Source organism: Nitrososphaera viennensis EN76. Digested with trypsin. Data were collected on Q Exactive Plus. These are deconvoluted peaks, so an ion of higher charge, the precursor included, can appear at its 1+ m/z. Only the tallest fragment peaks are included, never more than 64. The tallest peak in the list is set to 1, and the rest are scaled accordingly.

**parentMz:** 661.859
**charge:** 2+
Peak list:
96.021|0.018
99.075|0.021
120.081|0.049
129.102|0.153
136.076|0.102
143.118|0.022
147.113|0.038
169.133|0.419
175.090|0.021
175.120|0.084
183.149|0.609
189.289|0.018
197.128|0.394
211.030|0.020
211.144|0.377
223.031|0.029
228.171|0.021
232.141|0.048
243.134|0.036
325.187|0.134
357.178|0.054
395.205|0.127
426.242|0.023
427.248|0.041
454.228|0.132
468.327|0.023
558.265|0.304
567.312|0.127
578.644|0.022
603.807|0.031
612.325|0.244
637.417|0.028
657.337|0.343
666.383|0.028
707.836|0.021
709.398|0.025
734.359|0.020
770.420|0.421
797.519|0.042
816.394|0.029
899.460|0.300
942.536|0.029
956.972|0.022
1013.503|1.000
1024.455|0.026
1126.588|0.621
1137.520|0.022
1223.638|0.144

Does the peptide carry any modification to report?
Modifications to report: none.

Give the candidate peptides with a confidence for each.
VPLNELVYYGR (99%)

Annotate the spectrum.
136.076 immonium Y, 169.133 a2, 175.120 y1, 183.149 internal PL-CO, 197.128 b2, 211.144 internal PL, 232.141 y2, 243.134 internal EL, 325.187 internal PLN, 357.178 internal LNE, 395.205 y3, 454.228 internal PLNE, 558.265 y4, 567.312 internal PLNEL, 603.807 y10-NH3^2, 612.325 y10^2, 657.337 y5, 666.383 b6, 770.420 y6, 899.460 y7, 1013.503 y8, 1126.588 y9, 1223.638 y10

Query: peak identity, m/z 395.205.
m/z 395.205 is y3: the last 3 residues (YGR), charge 1+.

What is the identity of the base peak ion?
m/z 1013.503, ion y8, the last 8 residues (NELVYYGR), charge 1+.

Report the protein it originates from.
Nitroreductase-like protein (NVIE_006360, A0A060HMN9), residues 152 to 162.